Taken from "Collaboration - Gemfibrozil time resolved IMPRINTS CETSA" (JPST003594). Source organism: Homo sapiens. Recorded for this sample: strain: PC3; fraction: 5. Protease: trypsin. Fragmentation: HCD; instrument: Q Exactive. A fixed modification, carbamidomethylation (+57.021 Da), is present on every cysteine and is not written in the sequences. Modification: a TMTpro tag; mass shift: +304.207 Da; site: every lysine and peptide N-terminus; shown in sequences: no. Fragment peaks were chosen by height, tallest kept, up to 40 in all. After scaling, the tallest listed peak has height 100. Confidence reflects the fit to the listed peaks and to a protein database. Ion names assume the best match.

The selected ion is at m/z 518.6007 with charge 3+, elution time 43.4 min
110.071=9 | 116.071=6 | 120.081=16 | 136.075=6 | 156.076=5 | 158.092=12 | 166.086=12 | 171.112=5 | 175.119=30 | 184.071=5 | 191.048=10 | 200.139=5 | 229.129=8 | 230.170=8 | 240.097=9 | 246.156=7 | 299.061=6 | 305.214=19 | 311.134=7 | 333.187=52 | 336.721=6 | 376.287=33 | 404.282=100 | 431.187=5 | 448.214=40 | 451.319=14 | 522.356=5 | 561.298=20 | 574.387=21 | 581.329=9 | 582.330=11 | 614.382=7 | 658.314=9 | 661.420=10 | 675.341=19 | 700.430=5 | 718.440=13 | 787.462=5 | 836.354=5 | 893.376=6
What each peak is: 175.119 (y1), 246.156 (y2), 333.187 (y3), 448.214 (y4), 561.298 (y5), 836.354 (y7), 893.376 (y8), 404.282 (b1), 574.387 (b3), 661.420 (b4), 718.440 (b5), 158.092 (y1-NH3), 229.129 (y2-NH3), 431.187 (y4-NH3), 658.314 (y6-H2O), 700.430 (b5-H2O), 376.287 (a1), 171.112 (internal IG), 305.214 (cleaved tag)
Putative IDs:
* VIGSGCN[Deamidated]LDSAR, 0.98
Mods: deamidation on N7
Chemical formula: C57[13C]7H109N17[15N]2O23S
Calculated monoisotopic mass: 1552.7840 Da
Error: -2.4 ppm
Explained intensity: 69%
Cleavages seen: 9 of 11
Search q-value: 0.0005
Neutral mass: 1552.780 Da
Order not fixed by the main ion series: I2-G3, C6-N7